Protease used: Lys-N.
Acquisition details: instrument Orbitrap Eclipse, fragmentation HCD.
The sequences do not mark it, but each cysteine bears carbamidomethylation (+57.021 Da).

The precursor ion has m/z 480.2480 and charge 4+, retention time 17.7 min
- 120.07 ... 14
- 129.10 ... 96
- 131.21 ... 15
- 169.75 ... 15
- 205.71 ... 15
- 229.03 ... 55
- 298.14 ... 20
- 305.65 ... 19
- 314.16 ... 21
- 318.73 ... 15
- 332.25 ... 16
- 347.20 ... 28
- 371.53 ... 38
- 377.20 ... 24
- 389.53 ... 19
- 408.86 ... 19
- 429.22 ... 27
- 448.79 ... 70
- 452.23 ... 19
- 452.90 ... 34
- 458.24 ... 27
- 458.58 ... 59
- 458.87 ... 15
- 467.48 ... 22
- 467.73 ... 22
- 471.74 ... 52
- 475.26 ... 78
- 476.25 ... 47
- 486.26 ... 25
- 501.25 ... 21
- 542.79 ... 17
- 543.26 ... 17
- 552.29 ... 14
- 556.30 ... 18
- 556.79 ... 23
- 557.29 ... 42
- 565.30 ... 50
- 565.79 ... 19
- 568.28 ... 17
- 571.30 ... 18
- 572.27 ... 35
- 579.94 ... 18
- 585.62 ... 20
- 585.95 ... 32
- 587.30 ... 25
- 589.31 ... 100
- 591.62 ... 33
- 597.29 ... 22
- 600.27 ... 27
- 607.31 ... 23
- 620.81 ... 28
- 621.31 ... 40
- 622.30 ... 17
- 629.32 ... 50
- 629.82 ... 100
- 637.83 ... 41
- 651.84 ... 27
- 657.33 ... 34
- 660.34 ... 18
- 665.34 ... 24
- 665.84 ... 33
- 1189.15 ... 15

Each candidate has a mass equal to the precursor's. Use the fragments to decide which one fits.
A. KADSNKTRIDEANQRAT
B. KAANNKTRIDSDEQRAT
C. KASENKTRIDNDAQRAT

Option A.

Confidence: almost certain
Peak assignments: 120.07 -> y1+, 347.20 -> y3+, 475.26 -> y4+, 589.31 -> y5+, 660.34 -> y6+, 587.30 -> y10++, 637.83 -> y11++, 597.29 -> y16+++, 565.30 -> b10++, 377.20 -> b10+++, 629.82 -> b11++, 665.34 -> b12++, 458.24 -> y4-NH3+, 571.30 -> y5-H2O+, 572.27 -> y5-NH3+, 629.32 -> y11-NH3++, 298.14 -> b3-NH3+, 314.16 -> b6-NH3++, 556.30 -> b10-H2O++, 556.79 -> b10-NH3++, 621.31 -> b11-NH3++, 665.84 -> b12++ isotope